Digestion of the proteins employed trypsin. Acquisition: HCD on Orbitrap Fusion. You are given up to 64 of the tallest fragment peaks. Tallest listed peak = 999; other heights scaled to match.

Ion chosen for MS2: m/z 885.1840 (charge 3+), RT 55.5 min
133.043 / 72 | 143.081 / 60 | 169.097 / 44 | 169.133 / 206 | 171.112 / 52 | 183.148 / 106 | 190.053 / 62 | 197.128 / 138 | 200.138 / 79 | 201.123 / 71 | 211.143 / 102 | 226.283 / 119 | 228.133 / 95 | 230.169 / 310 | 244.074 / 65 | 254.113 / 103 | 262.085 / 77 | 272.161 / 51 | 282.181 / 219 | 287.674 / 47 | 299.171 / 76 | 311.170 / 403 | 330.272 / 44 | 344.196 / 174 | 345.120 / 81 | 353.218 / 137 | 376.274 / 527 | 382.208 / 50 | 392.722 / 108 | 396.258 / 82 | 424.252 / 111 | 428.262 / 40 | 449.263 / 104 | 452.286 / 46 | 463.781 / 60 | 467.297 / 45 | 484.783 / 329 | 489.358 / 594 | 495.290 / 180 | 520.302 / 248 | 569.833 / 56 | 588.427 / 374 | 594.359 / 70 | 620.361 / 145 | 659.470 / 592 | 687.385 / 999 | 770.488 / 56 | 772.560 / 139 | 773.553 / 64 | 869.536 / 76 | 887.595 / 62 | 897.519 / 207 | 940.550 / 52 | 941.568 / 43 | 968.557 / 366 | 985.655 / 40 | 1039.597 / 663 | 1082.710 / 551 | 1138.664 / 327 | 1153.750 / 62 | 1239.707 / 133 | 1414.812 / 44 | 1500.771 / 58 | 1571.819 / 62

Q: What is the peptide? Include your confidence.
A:
1) (+42.01)-ASEK(+229.16)PLAAVTC(+57.02)TAPVNIAVIK(+229.16) - 99%

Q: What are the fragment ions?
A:
b4	687.385
b8	1039.597
y2	489.358
y4	659.470
y8	1082.710
y1	376.274
PVN internal	311.170
y3	588.427
b7	968.557
b7^2	484.783
b9	1138.664
intact tag	230.169
b8^2	520.302
PLA internal	282.181
b6	897.519
PV-28 internal	169.133
PVNIA internal	495.290
b4^2	344.196
b10^2	620.361
PV internal	197.128
PLAA internal	353.218
b10	1239.707
PVNI internal	424.252
b5^2	392.722
PL-28 internal	183.148
b6^2	449.263
PL internal	211.143
NI internal	228.133
NI-28 internal	200.138
TC(+57.02) internal	262.085
NIA internal	299.171
imm(C(cam))	133.043
VT internal	201.123
PVNIAV internal	594.359
TC(+57.02)-18 internal	244.074
b13	1571.819
y9	1153.750
AA internal	143.081
b12	1500.771
b9^2	569.833
AV internal	171.112
AVT internal	272.161
APVN internal	382.208
PLAAV internal	452.286
AP internal	169.097
y11	1414.812
y7	985.655

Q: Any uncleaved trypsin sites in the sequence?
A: The peptide contains none.

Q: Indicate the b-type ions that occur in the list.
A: b4, b5, b6, b7, b8, b9, b10, b12 and b13.

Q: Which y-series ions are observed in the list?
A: y1, y2, y3, y4, y7, y8, y9 and y11.

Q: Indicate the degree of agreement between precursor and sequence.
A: The m/z should be 885.1836 in theory, so the error is +0.4 ppm.